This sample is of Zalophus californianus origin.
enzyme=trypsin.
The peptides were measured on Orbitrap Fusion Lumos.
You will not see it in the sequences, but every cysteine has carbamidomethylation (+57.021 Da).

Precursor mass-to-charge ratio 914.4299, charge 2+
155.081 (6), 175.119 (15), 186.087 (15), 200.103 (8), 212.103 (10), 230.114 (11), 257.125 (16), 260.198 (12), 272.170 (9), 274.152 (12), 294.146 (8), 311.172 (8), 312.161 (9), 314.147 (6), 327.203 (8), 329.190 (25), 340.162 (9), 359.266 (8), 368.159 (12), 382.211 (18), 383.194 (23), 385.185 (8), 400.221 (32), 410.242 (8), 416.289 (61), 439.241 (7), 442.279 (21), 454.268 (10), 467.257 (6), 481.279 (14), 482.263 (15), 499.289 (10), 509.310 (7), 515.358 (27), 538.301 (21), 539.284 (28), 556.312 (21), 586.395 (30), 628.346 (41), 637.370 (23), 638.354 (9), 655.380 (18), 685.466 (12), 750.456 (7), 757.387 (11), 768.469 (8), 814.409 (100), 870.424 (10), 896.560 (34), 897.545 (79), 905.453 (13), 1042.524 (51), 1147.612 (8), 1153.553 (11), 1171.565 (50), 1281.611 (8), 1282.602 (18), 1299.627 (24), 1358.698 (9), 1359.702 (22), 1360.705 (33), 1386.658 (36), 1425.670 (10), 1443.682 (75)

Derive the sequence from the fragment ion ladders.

The precursor m/z of 914.4299 at charge 2+ translates to a neutral mass of 1826.845 Da.

y series | from C-terminus | start H2O + H+ (19.018):
y1 175.119: +156.101 = R
y2 272.170: +97.051 = P
y3 329.190: +57.020 = G
y4 442.279: +113.089 = L/I
y ion 628.346: +186.067 = maybe W, or A + D, or E + G; order not shown
y ion 757.387: +129.041 = E
y ion 814.409: +57.022 = G
y ion 1042.524: +228.115 = maybe D + L/I, or E + V; order not shown
y ion 1171.565: +129.041 = E
y ion 1299.627: +128.062 = Q
y ion 1386.658: +87.031 = S
y ion 1443.682: +57.024 = G
The gap from the last y ion to the whole peptide (MH+) is 384.17, which corresponds to a gap that this step does not resolve

b ladder, starting at 1.007 for a proton, read from the N-terminus:
b ion 200.103: +199.096 = maybe A + Q; order not shown
b ion 257.125: +57.022 = G
b ion 385.185: +128.060 = Q

The steps fix {199.096}GQGSQE{228.115}GE{186.067}LGPR, where a mass stands for residues that they leave open. Read L as L or I.

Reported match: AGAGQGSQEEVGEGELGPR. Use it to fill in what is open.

The gap of 199.096 is AGA, calculated 199.096.
The gap of 228.115 is EV, calculated 228.111.
The gap of 186.067 is GE, calculated 186.064.
The peptide's calculated mass is 1826.839 Da.

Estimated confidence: very strong, 99%
Annotated peaks: 155.081 internal GP; 175.119 y1; 186.087 internal GQ; 200.103 b3; 257.125 b4; 272.170 y2; 314.147 internal GAGQ; 329.190 y3; 368.159 b5-NH3; 385.185 b5; 442.279 y4; 628.346 y6; 757.387 y7; 814.409 y8; 1042.524 y10; 1153.553 y11-H2O; 1171.565 y11; 1281.611 y12-H2O; 1282.602 y12-NH3; 1299.627 y12; 1386.658 y13; 1425.670 y14-H2O; 1443.682 y14